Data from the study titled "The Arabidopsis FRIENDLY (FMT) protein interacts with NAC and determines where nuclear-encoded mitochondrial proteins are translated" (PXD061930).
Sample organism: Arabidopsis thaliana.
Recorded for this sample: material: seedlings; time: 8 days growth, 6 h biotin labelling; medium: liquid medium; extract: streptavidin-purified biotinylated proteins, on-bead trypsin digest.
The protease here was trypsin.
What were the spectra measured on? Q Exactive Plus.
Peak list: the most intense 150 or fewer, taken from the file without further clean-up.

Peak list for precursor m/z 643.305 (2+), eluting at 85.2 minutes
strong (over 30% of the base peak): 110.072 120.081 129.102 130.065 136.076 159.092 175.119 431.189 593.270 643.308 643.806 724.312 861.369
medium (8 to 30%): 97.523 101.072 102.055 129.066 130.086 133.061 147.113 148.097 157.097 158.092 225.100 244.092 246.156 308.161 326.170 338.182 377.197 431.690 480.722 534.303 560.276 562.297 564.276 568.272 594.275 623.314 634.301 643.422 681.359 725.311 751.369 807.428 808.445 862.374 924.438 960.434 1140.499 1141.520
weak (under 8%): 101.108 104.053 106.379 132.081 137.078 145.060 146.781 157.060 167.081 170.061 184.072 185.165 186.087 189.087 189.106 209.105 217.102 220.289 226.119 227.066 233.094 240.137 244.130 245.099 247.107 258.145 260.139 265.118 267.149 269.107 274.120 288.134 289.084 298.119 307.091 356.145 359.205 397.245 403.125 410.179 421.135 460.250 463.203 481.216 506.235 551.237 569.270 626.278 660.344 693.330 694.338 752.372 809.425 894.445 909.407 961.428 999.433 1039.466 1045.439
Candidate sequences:
#1 [Gln->pyro-Glu]-QTIVHMSEMAR (99%)
Modified residues: cyclisation to pyroglutamate on the N-terminus | Formula: C53H88N16O17S2 | Monoisotopic mass: 1284.5955 Da | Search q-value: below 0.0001
Fragment annotation:
110.072 imm. H
643.308 prec^2
861.369 y7
724.312 y6
431.189 y7^2
593.270 y5
175.119 y1
643.806 prec^2 iso1
101.072 imm. Q
862.374 y7 iso1
562.297 b5
725.311 y6 iso1
326.170 b3
431.690 y7^2 iso1
534.303 a5
102.055 imm. E
480.722 y8^2
634.301 prec-18^2
246.156 y2
308.161 b3-18
158.092 y1-17
960.434 y8
594.275 y5 iso1
377.197 y3
104.053 imm. M
506.235 y4
693.330 b6
694.338 b6 iso1
909.407 b8
288.134 y5-18^2
Likely also present: KTMADKLTDDQITEYR (3+), giving y2 338.182, y4 568.272, y5 681.359, y7 924.438, y8 1039.466